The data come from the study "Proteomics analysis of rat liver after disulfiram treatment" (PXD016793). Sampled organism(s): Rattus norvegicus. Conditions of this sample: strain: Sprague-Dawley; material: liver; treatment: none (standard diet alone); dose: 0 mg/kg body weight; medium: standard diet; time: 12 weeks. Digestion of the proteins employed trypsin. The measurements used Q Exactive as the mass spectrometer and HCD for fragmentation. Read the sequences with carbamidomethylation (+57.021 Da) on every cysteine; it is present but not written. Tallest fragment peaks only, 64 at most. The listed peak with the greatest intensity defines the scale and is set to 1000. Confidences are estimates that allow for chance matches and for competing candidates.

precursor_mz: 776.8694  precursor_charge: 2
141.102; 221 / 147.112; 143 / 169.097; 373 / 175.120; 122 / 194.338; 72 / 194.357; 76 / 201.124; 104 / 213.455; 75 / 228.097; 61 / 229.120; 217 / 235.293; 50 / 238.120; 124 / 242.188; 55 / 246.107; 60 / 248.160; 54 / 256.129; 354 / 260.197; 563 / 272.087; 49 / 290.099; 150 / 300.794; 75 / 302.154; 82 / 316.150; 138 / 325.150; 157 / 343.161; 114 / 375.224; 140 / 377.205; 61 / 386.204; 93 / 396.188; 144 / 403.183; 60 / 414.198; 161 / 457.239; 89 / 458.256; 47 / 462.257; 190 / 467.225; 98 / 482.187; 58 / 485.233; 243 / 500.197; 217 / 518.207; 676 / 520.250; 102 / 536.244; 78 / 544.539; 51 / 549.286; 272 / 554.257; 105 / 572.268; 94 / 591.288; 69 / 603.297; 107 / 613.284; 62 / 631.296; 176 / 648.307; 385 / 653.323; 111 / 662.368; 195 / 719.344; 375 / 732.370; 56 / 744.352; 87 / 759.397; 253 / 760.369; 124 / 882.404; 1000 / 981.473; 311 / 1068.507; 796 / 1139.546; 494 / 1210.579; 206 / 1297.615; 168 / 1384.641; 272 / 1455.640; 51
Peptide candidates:
- PASSAASVYAGAGGSGSR, probability 99%
PTMs: none
Theoretical neutral mass: 1551.7277 Da
Precursor error: -2.3 ppm
Intensity explained: 59%
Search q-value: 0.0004
From protein: Keratin, type I cytoskeletal 18 (Krt18, Q5BJY9)
Location: 29-46
Species: Rattus norvegicus
Stretches of unproven order: P1-A2, G13-S17
What each peak is:
882.404: y10
1068.507: y12
1139.546: y13
648.307: y8
719.344: y9
169.097: b2
256.129: b3
981.473: y11
1384.641: y16
485.233: b6
141.102: a2
1210.579: y14
1297.615: y15
414.198: b5
325.150: b4-H2O
396.188: b5-H2O
238.120: b3-H2O
175.120: y1
343.161: b4
653.323: b8-H2O
554.257: b7-H2O
520.250: y6
467.225: b6-H2O
572.268: b7
386.204: a5
457.239: a6
591.288: y7
228.097: int ASS-H2O
246.107: int ASS